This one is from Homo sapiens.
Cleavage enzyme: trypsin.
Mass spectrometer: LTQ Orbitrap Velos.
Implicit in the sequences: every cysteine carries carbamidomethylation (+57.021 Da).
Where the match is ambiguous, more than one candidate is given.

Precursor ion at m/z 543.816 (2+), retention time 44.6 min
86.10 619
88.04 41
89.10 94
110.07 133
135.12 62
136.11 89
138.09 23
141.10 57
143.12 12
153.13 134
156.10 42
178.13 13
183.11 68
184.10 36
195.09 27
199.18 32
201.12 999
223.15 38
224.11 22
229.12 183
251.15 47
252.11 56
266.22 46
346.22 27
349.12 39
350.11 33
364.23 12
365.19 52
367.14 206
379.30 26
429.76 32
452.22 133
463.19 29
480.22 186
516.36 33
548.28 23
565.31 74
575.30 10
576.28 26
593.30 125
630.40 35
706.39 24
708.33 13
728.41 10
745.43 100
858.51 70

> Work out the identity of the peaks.
201.12 (a(2)), 86.10 (Imm-L/I), 480.22 (internal VHEN), 229.12 (b(2)), 153.13 (y(1)), 110.07 (Imm-H), 745.43 (y(6)), 136.11 (y(1)-NH3), 858.51 (y(7)), 135.12 (y(1)-H2O), 266.22 (y(2)), 88.04 (Imm-D), 429.76 (y(7)++), 728.41 (y(6)-NH3)

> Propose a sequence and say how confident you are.
- LDIVHENLK[+6.0201], 0.98

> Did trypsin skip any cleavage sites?
None.